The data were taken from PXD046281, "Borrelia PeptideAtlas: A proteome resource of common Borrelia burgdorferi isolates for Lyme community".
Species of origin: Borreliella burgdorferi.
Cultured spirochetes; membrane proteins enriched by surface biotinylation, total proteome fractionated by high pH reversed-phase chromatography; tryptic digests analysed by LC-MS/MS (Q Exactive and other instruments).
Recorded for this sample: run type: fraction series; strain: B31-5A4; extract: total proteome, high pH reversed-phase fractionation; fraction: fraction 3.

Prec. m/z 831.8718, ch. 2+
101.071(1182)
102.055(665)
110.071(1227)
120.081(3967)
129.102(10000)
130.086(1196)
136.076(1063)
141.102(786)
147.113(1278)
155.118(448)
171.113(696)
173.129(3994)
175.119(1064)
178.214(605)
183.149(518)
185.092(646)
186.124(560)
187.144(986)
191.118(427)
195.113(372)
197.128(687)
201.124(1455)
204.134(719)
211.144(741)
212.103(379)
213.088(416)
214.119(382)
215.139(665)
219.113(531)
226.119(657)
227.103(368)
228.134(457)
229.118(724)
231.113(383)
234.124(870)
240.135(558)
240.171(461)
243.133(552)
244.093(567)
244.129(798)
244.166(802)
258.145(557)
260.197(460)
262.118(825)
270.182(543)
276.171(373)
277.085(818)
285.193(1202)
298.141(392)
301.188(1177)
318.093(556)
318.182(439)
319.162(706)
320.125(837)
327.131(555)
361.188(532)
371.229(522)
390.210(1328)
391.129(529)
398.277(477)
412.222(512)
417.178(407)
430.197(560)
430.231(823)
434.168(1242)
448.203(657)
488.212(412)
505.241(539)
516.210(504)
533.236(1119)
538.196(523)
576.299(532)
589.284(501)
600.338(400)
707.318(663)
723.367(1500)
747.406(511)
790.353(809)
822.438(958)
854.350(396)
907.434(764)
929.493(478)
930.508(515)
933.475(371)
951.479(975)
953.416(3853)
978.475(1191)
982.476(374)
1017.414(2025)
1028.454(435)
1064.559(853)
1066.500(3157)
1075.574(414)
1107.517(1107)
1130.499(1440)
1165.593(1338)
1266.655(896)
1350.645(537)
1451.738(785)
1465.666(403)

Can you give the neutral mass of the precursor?
Result 1661.729 Da; calc: (m/z − 1.00728) × 2.

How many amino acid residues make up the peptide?
15 residues long.

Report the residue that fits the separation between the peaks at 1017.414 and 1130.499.
For a gap of 113.085, the match is leucine or isoleucine (L/I), with residue mass 113.084.

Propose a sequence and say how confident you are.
{"DGFNVIYM(ox)MADSGAR": "85%"}

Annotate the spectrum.
Imm-F at 120.081; Imm-Y at 136.076; y1 at 175.119; b3 at 320.125; y4 at 390.210; b4 at 434.168; y5-NH3 at 488.212; y5 at 505.241; b5-NH3 at 516.210; b5 at 533.236; y7 at 707.318; y8-CH4SO at 790.353; y8 at 854.350; y9-CH4SO at 953.416; y9 at 1017.414; y10-CH4SO at 1066.500; y10 at 1130.499